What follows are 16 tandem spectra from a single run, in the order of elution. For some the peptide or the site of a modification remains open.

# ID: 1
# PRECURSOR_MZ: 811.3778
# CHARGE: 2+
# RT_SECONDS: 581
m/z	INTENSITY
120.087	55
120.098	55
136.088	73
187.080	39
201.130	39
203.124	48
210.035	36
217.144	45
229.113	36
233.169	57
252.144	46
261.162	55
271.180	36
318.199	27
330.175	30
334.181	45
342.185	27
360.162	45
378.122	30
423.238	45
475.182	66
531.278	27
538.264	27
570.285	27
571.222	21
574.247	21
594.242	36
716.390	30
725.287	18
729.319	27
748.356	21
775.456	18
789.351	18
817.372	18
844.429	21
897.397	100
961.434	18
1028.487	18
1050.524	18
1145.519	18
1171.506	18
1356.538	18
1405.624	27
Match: not identified
Observed mass: 1620.741 Da

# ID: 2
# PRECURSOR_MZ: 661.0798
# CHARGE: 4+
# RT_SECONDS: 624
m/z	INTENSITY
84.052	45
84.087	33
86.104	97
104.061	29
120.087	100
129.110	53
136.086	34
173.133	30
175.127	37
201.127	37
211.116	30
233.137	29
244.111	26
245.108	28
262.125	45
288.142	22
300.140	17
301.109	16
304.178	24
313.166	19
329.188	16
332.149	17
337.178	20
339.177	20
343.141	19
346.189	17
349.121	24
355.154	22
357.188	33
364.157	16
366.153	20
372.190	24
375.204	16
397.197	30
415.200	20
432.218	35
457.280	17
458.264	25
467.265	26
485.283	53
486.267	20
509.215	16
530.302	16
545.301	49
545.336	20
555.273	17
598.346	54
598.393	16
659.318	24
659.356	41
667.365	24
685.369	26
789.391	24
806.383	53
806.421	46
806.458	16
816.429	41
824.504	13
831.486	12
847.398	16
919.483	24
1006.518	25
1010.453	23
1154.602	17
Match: unknown
Observed mass: 2640.290 Da

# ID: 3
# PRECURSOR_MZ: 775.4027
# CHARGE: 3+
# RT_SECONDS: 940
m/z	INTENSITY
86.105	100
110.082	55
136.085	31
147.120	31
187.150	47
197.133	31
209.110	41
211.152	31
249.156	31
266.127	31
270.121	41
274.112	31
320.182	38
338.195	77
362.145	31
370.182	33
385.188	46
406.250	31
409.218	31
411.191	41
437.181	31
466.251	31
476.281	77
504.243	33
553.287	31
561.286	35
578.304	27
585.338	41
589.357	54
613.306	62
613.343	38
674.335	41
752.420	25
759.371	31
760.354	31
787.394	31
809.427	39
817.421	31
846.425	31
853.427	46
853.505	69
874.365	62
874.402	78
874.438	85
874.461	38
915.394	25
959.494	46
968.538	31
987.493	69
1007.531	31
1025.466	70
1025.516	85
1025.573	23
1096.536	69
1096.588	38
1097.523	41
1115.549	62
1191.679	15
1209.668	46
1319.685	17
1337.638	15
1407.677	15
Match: unknown
Observed mass: 2323.186 Da

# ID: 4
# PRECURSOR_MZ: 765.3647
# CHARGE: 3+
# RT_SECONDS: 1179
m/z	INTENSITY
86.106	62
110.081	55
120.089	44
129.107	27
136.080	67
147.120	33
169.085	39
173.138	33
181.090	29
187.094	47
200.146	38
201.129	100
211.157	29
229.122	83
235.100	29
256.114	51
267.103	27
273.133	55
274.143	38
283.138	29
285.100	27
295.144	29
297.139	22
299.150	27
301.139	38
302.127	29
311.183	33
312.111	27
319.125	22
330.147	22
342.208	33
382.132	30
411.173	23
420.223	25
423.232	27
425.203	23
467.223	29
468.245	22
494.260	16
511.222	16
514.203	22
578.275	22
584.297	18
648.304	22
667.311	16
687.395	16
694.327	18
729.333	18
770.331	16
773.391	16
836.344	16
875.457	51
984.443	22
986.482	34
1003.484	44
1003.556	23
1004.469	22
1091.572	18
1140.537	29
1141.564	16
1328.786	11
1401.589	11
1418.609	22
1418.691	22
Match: WVSFIDTPGHEAFSQM(ox)RNR (30%)
Observed mass: 2293.072 Da
Assignments: 1003.484 b9 | 1140.537 b10

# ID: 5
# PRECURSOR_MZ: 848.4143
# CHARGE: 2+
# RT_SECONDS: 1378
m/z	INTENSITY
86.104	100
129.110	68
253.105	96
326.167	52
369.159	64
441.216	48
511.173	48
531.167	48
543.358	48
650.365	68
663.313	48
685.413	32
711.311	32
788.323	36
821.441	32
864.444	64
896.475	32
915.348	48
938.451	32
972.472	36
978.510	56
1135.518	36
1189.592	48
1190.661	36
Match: unidentified
Observed mass: 1694.814 Da

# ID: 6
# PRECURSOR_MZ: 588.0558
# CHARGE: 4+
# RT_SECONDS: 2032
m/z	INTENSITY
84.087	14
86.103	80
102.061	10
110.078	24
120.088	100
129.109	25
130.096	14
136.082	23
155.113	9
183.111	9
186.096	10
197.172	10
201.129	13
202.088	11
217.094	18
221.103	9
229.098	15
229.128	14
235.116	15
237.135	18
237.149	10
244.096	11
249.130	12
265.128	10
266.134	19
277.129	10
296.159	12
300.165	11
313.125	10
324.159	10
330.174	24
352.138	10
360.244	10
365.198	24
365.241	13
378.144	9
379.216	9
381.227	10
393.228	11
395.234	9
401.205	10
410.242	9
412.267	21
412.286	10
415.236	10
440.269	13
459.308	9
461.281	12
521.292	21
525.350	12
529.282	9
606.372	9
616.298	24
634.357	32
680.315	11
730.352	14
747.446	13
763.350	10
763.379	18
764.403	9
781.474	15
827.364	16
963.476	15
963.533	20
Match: GVVHQLITDLAVFEFSNNAM(ox)K (90%)
Cleavages seen: 7 of 20
Observed mass: 2348.194 Da
Order taken from the database: G1-H4, T8-D9, L10-E14, S16-K21
Assignments: 277.129 y2-NH3 | 393.228 b4 | 415.236 y4-CH4SO | 521.292 b5 | 634.357 b6 | 680.315 y6 | 747.446 b7 | 763.379 y7-CH4SO | 827.364 y7 | 963.533 b9

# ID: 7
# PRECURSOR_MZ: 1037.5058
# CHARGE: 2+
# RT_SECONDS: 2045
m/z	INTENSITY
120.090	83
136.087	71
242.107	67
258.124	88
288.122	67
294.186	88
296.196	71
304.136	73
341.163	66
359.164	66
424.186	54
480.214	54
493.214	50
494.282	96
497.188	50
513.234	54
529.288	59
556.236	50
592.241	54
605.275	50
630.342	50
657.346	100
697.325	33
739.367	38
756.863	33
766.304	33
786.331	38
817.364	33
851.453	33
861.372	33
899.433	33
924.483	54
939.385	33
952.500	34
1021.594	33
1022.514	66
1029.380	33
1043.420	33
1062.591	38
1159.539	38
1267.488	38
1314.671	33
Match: unassigned
Observed mass: 2072.997 Da

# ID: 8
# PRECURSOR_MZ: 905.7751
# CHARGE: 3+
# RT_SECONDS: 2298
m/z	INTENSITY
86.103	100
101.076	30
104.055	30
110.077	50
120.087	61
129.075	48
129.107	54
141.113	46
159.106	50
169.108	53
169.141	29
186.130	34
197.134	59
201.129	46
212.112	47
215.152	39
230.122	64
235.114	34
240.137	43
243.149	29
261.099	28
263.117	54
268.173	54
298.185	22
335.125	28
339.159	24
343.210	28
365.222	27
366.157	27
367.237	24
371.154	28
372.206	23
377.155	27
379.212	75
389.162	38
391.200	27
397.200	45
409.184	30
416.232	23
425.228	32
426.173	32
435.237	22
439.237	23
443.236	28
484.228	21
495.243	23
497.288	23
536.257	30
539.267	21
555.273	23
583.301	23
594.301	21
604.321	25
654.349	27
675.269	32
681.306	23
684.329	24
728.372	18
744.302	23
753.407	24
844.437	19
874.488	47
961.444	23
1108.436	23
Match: unidentified
Observed mass: 2714.303 Da

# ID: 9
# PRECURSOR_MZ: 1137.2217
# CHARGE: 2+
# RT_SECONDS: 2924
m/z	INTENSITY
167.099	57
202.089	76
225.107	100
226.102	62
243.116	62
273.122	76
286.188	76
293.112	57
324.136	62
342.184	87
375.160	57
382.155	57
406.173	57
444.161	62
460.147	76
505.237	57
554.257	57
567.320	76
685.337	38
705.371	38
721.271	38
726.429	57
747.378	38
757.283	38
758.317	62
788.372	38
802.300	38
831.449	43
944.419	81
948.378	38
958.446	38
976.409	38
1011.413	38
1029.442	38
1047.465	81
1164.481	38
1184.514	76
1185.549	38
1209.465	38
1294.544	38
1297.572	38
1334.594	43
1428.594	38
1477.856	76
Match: unassigned
Observed mass: 2272.429 Da

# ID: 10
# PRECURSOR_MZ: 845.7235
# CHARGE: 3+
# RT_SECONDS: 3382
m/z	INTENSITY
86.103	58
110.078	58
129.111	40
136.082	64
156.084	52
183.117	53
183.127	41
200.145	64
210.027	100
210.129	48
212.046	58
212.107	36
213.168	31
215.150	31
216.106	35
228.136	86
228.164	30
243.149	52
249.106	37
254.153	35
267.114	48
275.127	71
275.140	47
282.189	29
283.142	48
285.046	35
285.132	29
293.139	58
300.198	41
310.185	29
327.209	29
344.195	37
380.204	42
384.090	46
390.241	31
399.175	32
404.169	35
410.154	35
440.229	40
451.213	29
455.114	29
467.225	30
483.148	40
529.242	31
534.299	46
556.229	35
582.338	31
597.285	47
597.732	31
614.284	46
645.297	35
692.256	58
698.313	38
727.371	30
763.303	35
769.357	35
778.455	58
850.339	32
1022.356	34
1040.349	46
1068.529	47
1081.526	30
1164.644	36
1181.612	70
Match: no confident match
Observed mass: 2534.149 Da

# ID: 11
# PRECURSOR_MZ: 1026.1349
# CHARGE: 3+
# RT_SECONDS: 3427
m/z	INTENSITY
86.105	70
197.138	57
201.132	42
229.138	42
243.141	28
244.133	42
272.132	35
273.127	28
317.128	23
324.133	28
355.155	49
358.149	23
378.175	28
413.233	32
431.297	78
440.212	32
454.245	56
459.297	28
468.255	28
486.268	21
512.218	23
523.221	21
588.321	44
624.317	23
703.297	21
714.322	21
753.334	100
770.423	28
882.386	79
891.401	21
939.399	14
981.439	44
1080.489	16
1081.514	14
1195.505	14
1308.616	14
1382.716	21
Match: none found
Observed mass: 3075.383 Da

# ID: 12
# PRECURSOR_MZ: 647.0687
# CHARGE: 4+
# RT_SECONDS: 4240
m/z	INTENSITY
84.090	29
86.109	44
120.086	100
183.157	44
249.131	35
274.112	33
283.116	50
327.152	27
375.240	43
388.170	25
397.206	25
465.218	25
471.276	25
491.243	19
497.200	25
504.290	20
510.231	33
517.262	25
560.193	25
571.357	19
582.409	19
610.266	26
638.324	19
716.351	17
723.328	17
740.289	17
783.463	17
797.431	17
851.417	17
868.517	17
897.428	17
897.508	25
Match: not identified
Observed mass: 2584.246 Da

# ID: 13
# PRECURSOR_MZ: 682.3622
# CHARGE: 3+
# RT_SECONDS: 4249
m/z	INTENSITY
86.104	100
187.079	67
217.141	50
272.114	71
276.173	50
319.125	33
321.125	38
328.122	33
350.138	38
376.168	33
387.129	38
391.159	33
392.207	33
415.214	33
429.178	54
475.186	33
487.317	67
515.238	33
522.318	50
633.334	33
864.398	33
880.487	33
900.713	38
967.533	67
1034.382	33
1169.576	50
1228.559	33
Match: not identified
Observed mass: 2044.065 Da

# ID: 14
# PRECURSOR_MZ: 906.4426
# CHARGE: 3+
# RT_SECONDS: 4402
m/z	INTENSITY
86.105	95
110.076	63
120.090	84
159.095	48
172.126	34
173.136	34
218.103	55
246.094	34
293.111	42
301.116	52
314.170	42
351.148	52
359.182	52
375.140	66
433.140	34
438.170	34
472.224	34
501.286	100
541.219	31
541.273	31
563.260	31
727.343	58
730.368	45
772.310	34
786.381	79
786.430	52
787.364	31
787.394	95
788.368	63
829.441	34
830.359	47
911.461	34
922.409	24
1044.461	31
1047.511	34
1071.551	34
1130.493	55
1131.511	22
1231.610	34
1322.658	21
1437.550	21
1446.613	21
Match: not identified
Observed mass: 2716.306 Da

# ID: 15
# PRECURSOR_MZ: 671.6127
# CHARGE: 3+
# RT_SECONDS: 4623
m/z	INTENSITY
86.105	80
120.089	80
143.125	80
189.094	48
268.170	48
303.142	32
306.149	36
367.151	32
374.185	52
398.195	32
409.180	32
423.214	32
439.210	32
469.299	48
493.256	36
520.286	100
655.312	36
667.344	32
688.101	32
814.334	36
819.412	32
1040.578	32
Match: no peptide assigned
Observed mass: 2011.816 Da

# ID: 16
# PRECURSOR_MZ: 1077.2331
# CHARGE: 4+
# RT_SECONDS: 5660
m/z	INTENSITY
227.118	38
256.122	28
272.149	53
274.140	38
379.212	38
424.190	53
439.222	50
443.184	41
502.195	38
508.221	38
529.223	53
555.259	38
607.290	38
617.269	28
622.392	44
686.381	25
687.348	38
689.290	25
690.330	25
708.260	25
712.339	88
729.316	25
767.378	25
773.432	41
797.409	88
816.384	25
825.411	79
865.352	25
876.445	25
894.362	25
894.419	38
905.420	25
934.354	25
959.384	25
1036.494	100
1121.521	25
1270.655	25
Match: no reliable match
Observed mass: 4304.903 Da

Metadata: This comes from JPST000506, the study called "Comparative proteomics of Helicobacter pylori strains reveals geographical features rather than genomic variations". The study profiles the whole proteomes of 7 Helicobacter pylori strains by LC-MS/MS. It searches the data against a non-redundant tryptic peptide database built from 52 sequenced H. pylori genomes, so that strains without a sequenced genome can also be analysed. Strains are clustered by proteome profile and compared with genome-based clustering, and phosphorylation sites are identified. Conditions of this sample: organism: Helicobacter pylori. Proteolysis: trypsin.